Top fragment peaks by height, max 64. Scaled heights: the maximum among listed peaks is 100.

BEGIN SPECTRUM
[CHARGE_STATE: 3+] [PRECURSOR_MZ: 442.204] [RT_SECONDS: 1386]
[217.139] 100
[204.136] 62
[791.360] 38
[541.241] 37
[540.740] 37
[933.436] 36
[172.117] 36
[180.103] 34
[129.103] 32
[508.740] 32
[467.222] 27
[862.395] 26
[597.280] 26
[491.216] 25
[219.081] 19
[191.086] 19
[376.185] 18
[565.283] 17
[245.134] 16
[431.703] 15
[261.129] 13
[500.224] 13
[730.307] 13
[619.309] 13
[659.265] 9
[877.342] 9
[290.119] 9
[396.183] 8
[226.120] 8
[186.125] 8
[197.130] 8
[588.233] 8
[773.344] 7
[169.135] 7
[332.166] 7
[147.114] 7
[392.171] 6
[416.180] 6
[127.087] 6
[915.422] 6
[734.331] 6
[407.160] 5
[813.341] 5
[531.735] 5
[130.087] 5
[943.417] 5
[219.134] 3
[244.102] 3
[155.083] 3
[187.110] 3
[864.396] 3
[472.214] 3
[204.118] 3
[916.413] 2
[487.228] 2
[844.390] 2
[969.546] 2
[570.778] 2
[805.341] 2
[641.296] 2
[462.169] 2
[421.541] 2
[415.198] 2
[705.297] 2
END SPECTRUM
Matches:
1) MLM[Oxidation]AAGDKDGDGK (high, 98%)
PTMs: oxidation on M3
Calculated mass: 1323.5799 Da
Backbone bonds with an ion: 11 of 12
Organism: Homo sapiens
Observed mass: 1323.590 Da
Order not shown by the fragments: G10-D11
Labelled peaks: y1 +K = 147.114; y2 +G = 204.136; y4 +GD = 376.185; y5 +D = 491.216; y6 +K = 619.309; y7 +D = 734.331; y8 +G = 791.360; y8 2+ = 396.183; y9 +A = 862.395; y9 2+ = 431.703; y10 +A = 933.436; y10 2+ = 467.222; y11 2+ +M[Oxidation] = 540.740; y12 2+ +L = 597.280; b2 +ML = 245.134; b3 +M[Oxidation] = 392.171; y1-H2O = 129.103; y1-NH3 = 130.087; y2-H2O = 186.125; y2-NH3 = 187.110; y8-H2O = 773.344; y9-H2O = 844.390; y10-H2O = 915.422; y10-NH3 = 916.413; y11-CH4SO 2+ = 508.740; y11-H2O 2+ = 531.735; y12-CH4SO 2+ = 565.283; a2 = 217.139; int M[Oxidation]A-CO = 191.086; int M[Oxidation]A = 219.081; int LM[Oxidation] = 261.129; int M[Oxidation]AA = 290.119; int LM[Oxidation]A = 332.166; int GDKD = 416.180; y11 2+ isotope = 541.241

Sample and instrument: Organism: Homo sapiens. The protease here was trypsin. Fragmentation was done with HCD.